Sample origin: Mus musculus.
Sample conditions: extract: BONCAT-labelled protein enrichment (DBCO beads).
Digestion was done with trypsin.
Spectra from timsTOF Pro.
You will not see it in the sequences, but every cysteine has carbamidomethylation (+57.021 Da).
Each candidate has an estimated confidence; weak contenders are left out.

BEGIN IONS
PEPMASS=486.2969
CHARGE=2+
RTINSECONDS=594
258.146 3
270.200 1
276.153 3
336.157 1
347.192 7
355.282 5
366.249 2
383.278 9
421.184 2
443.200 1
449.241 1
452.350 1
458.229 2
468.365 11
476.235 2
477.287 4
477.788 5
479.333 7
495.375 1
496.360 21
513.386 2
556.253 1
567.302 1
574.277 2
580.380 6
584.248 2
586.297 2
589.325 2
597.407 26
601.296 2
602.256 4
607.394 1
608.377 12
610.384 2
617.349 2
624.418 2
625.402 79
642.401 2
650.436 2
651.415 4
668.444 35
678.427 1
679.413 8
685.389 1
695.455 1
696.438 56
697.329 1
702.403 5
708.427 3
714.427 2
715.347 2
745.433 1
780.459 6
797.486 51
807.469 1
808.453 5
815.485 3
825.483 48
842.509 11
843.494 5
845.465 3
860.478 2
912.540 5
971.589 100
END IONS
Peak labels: 258.146 y(2)-H2O | 276.153 y(2) | 347.192 y(3) | 355.282 a(3) | 366.249 b(3)-NH3 | 383.278 b(3) | 458.229 y(4)-H2O | 468.365 a(4) | 476.235 y(4) | 477.287 precursor-H2O^2 | 477.788 precursor-NH3^2 | 479.333 b(4)-NH3 | 496.360 b(4) | 597.407 a(5) | 607.394 b(5)-H2O | 608.377 b(5)-NH3 | 625.402 b(5) | 668.444 a(6) | 678.427 b(6)-H2O | 679.413 b(6)-NH3 | 696.438 b(6) | 702.403 y(6) | 797.486 a(7) | 807.469 b(7)-H2O | 808.453 b(7)-NH3 | 815.485 y(7) | 825.483 b(7) | 971.589 precursor
Candidate sequences:
1. RIILEAEK (prob. 0.99)
Modified residues: none | Monoisotopic mass: 970.5811 Da | Precursor mass error: -1.9 ppm | Explained intensity: 85% | Source protein: GTP-binding protein Rheb (Rheb, Q921J2) | Neutral mass: 970.579 Da